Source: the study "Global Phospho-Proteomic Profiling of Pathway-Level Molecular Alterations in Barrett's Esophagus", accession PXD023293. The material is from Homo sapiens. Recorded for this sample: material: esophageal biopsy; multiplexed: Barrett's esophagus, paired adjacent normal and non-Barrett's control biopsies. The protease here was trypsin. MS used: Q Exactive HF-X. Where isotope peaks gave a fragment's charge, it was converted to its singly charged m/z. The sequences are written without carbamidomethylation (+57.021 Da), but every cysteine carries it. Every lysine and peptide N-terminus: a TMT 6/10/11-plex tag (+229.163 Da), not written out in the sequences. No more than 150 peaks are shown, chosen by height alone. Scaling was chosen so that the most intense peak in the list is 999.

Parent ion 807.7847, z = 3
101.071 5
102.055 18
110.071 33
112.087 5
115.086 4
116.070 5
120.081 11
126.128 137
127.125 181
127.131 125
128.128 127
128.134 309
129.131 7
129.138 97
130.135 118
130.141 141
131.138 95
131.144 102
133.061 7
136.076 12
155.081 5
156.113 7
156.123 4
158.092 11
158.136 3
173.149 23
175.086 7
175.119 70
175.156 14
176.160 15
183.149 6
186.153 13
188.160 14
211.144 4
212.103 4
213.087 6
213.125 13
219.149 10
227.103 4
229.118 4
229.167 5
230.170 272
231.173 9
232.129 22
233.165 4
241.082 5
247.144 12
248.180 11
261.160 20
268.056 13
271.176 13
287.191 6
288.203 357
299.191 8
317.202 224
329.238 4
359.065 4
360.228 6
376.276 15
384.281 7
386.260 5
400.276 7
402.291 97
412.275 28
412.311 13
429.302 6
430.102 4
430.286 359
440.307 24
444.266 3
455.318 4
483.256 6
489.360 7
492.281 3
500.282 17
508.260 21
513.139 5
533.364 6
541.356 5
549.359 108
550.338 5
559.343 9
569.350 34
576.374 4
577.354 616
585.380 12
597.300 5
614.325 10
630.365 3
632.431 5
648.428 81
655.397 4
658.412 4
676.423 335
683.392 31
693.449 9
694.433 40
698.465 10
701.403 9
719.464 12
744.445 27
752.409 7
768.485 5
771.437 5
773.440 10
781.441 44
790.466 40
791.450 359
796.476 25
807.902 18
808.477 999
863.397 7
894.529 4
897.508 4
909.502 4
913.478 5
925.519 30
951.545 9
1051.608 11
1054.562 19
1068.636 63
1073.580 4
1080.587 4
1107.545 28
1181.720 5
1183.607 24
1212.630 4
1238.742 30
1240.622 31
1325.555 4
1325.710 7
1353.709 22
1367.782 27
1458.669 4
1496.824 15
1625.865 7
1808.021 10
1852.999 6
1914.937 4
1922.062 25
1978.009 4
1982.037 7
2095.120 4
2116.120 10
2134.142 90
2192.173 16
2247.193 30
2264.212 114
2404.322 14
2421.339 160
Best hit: PLENLEEEGLPKNPDLR 0.99
Chemical formula: C101[13C]8H179N25[15N]2O34; Calculated monoisotopic mass: 2420.3317 Da; Intensity explained: 42%; Protein match: 26S proteasome non-ATPase regulatory subunit 6 (PSMD6, Q15008); Residues: 2-18; Neutral mass: 2420.332 Da; Order not fixed by the main ion series: P11-K12, P14-D15
Ions assigned:
| m/z | ion |
|---|---|
| 175.119 | y1 +R |
| 288.203 | y2 +L |
| 500.282 | y4 +PD |
| 614.325 | y5 +N |
| 1068.636 | y7 +PK |
| 1181.720 | y8 +L |
| 1238.742 | y9 +G |
| 1367.782 | y10 +E |
| 1496.824 | y11 +E |
| 1625.865 | y12 +E |
| 1852.999 | y14 +NL |
| 1982.037 | y15 +E |
| 2095.120 | y16 +L |
| 440.307 | b2 +PL |
| 569.350 | b3 +E |
| 683.392 | b4 +N |
| 796.476 | b5 +L |
| 925.519 | b6 +E |
| 1054.562 | b7 +E |
| 1183.607 | b8 +E |
| 1240.622 | b9 +G |
| 1353.709 | b10 +L |
| 1808.021 | b12 +PK |
| 1922.062 | b13 +N |
| 2134.142 | b15 +PD |
| 158.092 | y1-NH3 |
| 271.176 | y2-NH3 |
| 483.256 | y4-NH3 |
| 597.300 | y5-NH3 |
| 1051.608 | y7-NH3 |
| 2116.120 | b15-H2O |
| 412.311 | a2 |
| 541.356 | a3 |
| 655.397 | a4 |
| 768.485 | a5 |
| 1212.630 | a9 |
| 1325.710 | a10 |
| 2421.339 | prec |
| 781.441 | PKNPD internal |
| 894.529 | PKNPDL internal |
| 102.055 | Imm-E |
| 112.087 | Imm-R-NH3 |
| 230.170 | whole tag |
| 126.128 | reporter ion |
| 127.125 | reporter ion |
| 127.131 | reporter ion |
| 128.128 | reporter ion |
| 128.134 | reporter ion |
| 129.131 | reporter ion |
| 129.138 | reporter ion |
| 130.135 | reporter ion |
| 130.141 | reporter ion |
| 131.138 | reporter ion |
| 131.144 | reporter ion |
| 231.173 | whole tag isotope |